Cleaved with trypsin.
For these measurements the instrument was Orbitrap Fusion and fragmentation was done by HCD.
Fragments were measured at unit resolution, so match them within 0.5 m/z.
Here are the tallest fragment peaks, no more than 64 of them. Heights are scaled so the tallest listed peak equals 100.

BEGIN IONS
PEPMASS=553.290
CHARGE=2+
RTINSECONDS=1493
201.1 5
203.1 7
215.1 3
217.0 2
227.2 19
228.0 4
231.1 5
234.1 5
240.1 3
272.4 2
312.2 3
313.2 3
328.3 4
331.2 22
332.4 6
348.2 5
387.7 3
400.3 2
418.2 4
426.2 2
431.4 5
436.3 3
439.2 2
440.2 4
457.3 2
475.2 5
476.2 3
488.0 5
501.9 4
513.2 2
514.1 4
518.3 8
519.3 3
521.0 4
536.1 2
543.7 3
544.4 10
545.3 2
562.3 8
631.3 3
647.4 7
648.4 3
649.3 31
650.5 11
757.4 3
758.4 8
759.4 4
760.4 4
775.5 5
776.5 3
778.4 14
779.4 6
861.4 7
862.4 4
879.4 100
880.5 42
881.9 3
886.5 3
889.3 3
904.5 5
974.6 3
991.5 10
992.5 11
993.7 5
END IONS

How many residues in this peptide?
Number of residues: 11.

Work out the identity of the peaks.
y9 at 879.4 | y9 M+1 at 880.5 | y7 at 649.3 | y3 at 331.2 | b2 at 227.2 | y8 at 778.4 | y7 M+1 at 650.5 | y10 at 992.5 | y6 at 562.3 | y9-H2O at 861.4 | y8 M+1 at 779.4 | y5 at 475.2 | y2 at 234.1 | b8 at 775.5 | y10 M+1 at 993.7 | b3 at 328.3 | y4 at 418.2 | y8-H2O at 760.4 | y10-H2O at 974.6 | y3-H2O at 313.2 | b8-H2O at 757.4 | b8 M+1 at 776.5

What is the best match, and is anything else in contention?
LITESSGSPSK (0.99)

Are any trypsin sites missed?
It has none.